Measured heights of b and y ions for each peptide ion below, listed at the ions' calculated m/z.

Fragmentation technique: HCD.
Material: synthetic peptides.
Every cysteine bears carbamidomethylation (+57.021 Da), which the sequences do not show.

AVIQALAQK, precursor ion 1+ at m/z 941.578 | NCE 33
147.113 7 y1+
171.113 17 b2+
275.171 15 y2+
284.197 24 b3+
346.208 44 y3+
412.255 36 b4+
459.293 40 y4+
483.293 100 b5+
530.330 35 y5+
596.377 28 b6+
658.388 15 y6+
667.414 13 b7+
771.472 12 y7+
795.472 2 b8+
870.541 1 y8+

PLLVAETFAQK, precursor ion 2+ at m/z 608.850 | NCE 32
147.113 9 y1+
211.144 100 b2+
275.171 8 y2+
324.228 52 b3+
346.208 13 y3+
423.297 10 b4+
493.277 8 y4+
494.334 3 b5+
594.325 13 y5+
623.376 2 b6+
723.367 14 y6+
794.404 48 y7+
893.473 44 y8+
1006.557 50 y9+
1119.641 12 y10+

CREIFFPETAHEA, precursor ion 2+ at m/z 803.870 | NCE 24
317.139 1 b2+
356.156 20 y3+
427.194 5 y4+
528.241 7 y5+
559.266 3 b4+
590.776 2 b9++
626.295 1 b10++
657.284 2 y6+
694.824 53 b11++
706.334 7 b5+
754.337 23 y7+
759.346 100 b12++
853.403 25 b6+
901.405 7 y8+
1048.473 1 y9+
1079.498 8 b8+
1180.546 5 b9+
1251.583 30 b10+
1388.642 2 b11+

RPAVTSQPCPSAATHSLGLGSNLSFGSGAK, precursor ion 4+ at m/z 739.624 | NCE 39
147.113 15 y1+
275.171 9 y3+
325.198 7 b3+
327.166 14 y7++
362.203 8 y4+
419.225 21 y5+
419.233 21 b8++
424.267 20 b4+
525.314 15 b5+
566.293 18 y6+
612.346 17 b6+
653.325 27 y7+
740.405 100 b7+
766.397 13 y16++
766.409 13 y8+
824.897 3 b16++
852.439 4 y18++
931.474 6 y20++
980.000 7 y21++
997.488 4 b9+
1024.506 17 y11+
1108.542 6 y23++
1194.611 14 y13+
1307.695 5 y14+
1323.647 3 b13+
1394.727 6 y15+

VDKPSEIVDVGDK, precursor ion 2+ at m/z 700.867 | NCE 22
147.113 6 y1+
215.103 3 b2+
262.140 2 y2+
319.161 11 y3+
343.198 23 b3+
418.230 38 y4+
440.250 2 b4+
527.282 2 b5+
529.772 5 y10++
533.257 9 y5+
593.819 85 y11++
627.814 1 b12++
632.325 5 y6+
651.333 20 y12++
656.325 7 b6+
745.409 7 y7+
769.409 6 b7+
868.477 5 b8+
874.452 3 y8+
961.484 5 y9+
983.504 23 b9+
1058.536 100 y10+
1082.573 5 b10+
1254.621 5 b12+

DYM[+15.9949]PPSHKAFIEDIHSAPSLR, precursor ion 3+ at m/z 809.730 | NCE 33
175.119 45 y1+
279.098 45 b2+
384.212 31 y7++
426.133 17 b3+
440.754 22 y8++
472.288 51 y4+
543.325 25 y5+
630.357 100 y6+
767.416 52 y7+
880.500 18 y8+
904.476 14 y16++
995.527 23 y9+
1001.529 42 y18++
1124.569 18 y10+
1237.654 17 y11+

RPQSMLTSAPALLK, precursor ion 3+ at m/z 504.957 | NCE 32
147.113 16 y1+
187.144 5 y3++
235.130 3 b4++
254.161 7 b2+
260.197 13 y2+
271.189 23 y5++
300.650 5 b5++
306.708 3 y6++
357.192 8 b6++
373.281 10 y3+
382.220 5 b3+
400.747 1 y8++
407.716 13 b7++
444.318 6 y4+
469.252 43 b4+
486.750 1 b9++
541.371 80 y5+
600.292 100 b5+
612.408 24 y6+
699.440 45 y7+
713.376 50 b6+
800.488 35 y8+
814.424 8 b7+
901.456 4 b8+
913.572 7 y9+
972.493 3 b9+

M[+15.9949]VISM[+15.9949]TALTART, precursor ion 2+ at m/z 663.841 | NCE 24
247.111 94 b2+
276.167 14 y2+
347.204 19 y3+
360.195 100 b3+
440.731 1 y8++
447.227 9 b4+
448.251 41 y4+
484.247 4 y9++
540.790 12 y10++
561.336 21 y5+
590.324 1 y11++
594.263 4 b5+
604.312 19 b11++
695.310 4 b6+
733.420 21 y7+
766.347 5 b7+
879.431 6 b8+
880.456 14 y8+
967.488 69 y9+
980.479 2 b9+
1051.516 1 b10+
1080.572 45 y10+
1179.640 2 y11+

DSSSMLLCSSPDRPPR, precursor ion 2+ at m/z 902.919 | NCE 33
175.119 10 y1+
369.224 36 y3+
377.130 7 b4+
508.171 9 b5+
525.326 70 y4+
621.255 9 b6+
649.338 7 y11++
734.339 8 b7+
845.406 100 y15++
1071.500 7 y9+
1436.615 11 b13+

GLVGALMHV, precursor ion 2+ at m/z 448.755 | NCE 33
118.086 1 y1+
171.113 39 b2+
250.138 1 y4++
255.145 100 y2+
270.181 4 b3+
285.657 1 y5++
314.168 1 y6++
327.203 1 b4+
363.702 2 y7++
386.186 27 y3+
390.215 1 b8++
398.240 1 b5+
499.270 10 y4+
570.307 10 y5+
627.328 60 y6+
726.397 16 y7+

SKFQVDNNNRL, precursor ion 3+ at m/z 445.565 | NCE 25
132.102 47 y1+
216.134 46 b2+
246.134 15 b4++
288.203 12 y2+
295.668 13 b5++
353.182 11 b6++
363.203 12 b3+
373.183 15 y6++
402.246 66 y3+
491.261 78 b4+
516.289 82 y4+
602.297 12 b10++
630.332 100 y5+
705.357 14 b6+
745.359 68 y6+
844.427 22 y7+

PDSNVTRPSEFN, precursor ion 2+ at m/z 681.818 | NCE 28
133.061 48 y1+
213.087 86 b2+
280.129 44 y2+
300.119 35 b3+
385.693 2 b7++
409.172 3 y3+
414.162 44 b4+
434.220 1 b8++
477.736 3 b9++
496.204 15 y4+
513.230 43 b5+
542.257 56 b10++
575.778 3 y10++
593.257 71 y5+
614.278 9 b6+
615.791 79 b11++
749.358 29 y6+
770.379 68 b7+
850.405 100 y7+
867.432 1 b8+
949.474 26 y8+
954.464 6 b9+
1063.517 18 y9+
1083.506 32 b10+
1150.549 54 y10+
1230.575 16 b11+
1265.576 33 y11+

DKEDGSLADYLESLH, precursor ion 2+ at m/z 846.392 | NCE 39
156.077 100 y1+
244.129 12 b2+
269.161 13 y2+
356.193 14 y3+
373.172 16 b3+
466.204 3 b9++
474.227 1 y8++
485.235 8 y4+
488.199 5 b4+
545.220 2 b5+
598.320 4 y5+
632.252 2 b6+
660.309 1 y12++
745.336 1 b7+
761.383 3 y6+
816.373 2 b8+
876.410 2 y7+
931.400 4 b9+
947.447 2 y8+
1060.531 1 y9+
1094.464 2 b10+
1147.563 1 y10+
1204.584 1 y11+
1207.548 1 b11+
1319.611 1 y12+
1448.654 1 y13+